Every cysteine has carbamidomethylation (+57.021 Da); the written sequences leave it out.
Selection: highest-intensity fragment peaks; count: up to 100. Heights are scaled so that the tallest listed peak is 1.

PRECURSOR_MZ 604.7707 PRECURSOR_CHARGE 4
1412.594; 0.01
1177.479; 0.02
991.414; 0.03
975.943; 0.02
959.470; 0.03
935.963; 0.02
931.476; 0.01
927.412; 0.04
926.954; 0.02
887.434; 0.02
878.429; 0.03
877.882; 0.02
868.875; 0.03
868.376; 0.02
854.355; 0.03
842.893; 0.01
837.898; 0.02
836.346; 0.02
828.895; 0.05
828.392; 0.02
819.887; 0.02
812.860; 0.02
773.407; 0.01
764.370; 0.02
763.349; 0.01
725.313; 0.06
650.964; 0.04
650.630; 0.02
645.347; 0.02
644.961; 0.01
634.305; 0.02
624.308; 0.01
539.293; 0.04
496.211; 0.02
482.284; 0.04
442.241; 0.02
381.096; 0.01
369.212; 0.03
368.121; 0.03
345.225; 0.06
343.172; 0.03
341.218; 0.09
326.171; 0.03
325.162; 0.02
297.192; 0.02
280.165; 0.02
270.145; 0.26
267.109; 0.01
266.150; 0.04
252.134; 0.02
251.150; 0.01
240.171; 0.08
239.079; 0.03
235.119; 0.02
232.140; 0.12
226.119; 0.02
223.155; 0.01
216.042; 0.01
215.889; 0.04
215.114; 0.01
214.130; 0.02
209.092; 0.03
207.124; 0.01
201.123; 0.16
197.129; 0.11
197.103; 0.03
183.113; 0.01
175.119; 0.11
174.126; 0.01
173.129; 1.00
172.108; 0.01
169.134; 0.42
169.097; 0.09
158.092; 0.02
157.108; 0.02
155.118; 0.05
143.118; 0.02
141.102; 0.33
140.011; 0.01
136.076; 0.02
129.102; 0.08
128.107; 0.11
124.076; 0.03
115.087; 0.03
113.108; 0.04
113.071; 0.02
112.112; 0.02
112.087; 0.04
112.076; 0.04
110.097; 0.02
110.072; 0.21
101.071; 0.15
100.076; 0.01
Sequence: TVS[Phospho]VPVEGRPHGEHEY[Phospho]HLGR (firm)
Modifications: phosphorylation on S3 and phosphorylation on Y16 | Chemical formula: C98H152N32O36P2 | Theoretical neutral mass: 2415.0522 Da | Bonds covered: 12 of 19 | Protein: Ras/Rap GTPase-activating protein SynGAP (Syngap1, F6SEU4) | Residues: 85-104 | Precursor neutral mass: 2415.054 Da
Ions assigned:
110.072: imm(H)
112.087: imm(R-NH3)
136.076: imm(Y)
157.108: y1-H2O
158.092: y1-NH3
169.134: internal VP-CO
173.129: a2
175.119: y1
183.113: b2-H2O
197.129: internal VP
201.123: b2
207.124: internal PH-CO
214.130: y2-H2O
215.114: y2-NH3
216.042: imm(Y(ph))
223.155: internal HL-CO
232.140: y2
235.119: internal PH
251.150: internal HL
267.109: internal EH
270.145: b3-H3PO4
325.162: internal EGR-H2O
326.171: internal PVE
343.172: internal EGR
345.225: y3
368.121: b3
369.212: b4-H3PO4
381.096: internal Y[Phospho]H
442.241: internal VEGR
482.284: y4
496.211: y7^2
539.293: internal PVEGR
650.630: y16^3
725.313: y5
812.860: y13^2
836.346: y6-H2O
854.355: y6
868.376: y14-H2O^2
868.875: y14-NH3^2
991.414: y7
1177.479: y9

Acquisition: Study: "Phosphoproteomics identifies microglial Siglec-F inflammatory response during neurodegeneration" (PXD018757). Species sampled: Mus musculus. Protein digestion was performed with trypsin. For these spectra the fragmentation method was HCD.